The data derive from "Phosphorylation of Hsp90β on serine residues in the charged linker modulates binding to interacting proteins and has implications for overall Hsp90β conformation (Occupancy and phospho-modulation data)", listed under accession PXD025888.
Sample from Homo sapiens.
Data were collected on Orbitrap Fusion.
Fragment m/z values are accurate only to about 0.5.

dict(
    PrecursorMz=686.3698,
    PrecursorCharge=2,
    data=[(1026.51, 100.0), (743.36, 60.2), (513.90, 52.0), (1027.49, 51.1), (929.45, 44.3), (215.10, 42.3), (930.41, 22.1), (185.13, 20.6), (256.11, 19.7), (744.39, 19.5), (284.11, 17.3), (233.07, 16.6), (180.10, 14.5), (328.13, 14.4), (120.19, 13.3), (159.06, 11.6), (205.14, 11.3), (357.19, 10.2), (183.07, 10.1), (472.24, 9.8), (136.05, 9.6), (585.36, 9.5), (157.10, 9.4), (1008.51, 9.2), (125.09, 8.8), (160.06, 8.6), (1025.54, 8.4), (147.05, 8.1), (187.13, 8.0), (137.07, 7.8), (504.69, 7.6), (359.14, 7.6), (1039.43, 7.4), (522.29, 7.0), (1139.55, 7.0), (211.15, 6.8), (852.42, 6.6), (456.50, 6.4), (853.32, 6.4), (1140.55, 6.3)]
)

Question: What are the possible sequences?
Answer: MTLPWGTLSSLR(+10) [confident, 99%]

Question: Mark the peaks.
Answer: immonium W = 159.06, y1 = 185.13, a2 = 205.14, b2-H2O = 215.10, b2 = 233.07, b3-H2O = 328.13, y4 = 472.24, y9-H2O^2+ = 504.69, y9^2+ = 513.90, y5 = 585.36, y7 = 743.36, y7 iso1 = 744.39, y8 = 929.45, y8 iso1 = 930.41, y9-H2O = 1008.51, y9 = 1026.51, y9 iso1 = 1027.49, y10 = 1139.55, y10 iso1 = 1140.55

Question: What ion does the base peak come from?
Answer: The peak at m/z 1026.51 is the ion y9, which here means the last 9 residues (PWGTLSSLR), charge 1+.

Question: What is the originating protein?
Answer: Lysine-specific demethylase 9 (RSBN1, Q5VWQ0), residues 506 to 517.

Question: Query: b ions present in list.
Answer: b2.

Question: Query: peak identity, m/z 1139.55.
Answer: Peak at m/z 1139.55, assigned y10: the last 10 residues (LPWGTLSSLR), charge 1+.